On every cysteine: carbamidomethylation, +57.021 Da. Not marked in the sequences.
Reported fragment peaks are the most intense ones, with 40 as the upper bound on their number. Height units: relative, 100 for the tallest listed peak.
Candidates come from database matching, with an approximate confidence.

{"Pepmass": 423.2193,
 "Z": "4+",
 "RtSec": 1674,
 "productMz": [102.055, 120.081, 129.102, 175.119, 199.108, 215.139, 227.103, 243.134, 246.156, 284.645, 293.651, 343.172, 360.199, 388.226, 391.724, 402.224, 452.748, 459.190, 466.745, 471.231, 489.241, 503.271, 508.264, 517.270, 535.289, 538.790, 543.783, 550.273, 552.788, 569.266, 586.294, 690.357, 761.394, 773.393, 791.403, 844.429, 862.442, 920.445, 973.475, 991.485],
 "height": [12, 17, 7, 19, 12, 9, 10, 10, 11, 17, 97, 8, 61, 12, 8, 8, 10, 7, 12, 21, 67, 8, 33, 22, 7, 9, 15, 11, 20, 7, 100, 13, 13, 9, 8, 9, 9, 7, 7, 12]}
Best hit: REKFEIETAPENAR [0.99]
Chemical formula: C72H116N22O25; Precursor error: -0.1 ppm; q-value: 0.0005; Species: Caenorhabditis elegans; Measured neutral mass: 1688.848 Da
Assigned peaks: y1 +R at 175.119, y2 +A at 246.156, y3 +N at 360.199, y4 +E at 489.241, y5 +P at 586.294, y5 2+ at 293.651, b5 at 690.357, b6 2+ +I at 402.224, b7 2+ +E at 466.745, b8 2+ +T at 517.270, b9 2+ +A at 552.788, y3-NH3 at 343.172, y4-H2O at 471.231, y5-NH3 at 569.266, y5-H2O 2+ at 284.645, b8-H2O 2+ at 508.264, b9-H2O 2+ at 543.783, internal PE-CO at 199.108, internal EI-CO at 215.139, internal PE at 227.103, internal EI at 243.134, imm. E at 102.055, imm. F at 120.081

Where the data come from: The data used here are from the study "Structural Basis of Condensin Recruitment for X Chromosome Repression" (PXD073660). The origin of the sample is Caenorhabditis elegans. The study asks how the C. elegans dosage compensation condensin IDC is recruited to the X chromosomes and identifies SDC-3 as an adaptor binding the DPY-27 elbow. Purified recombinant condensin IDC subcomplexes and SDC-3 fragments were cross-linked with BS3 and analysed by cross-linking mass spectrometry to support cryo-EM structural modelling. Proteins were subjected to digestion with trypsin. The mass spectrometer was Orbitrap Ascend.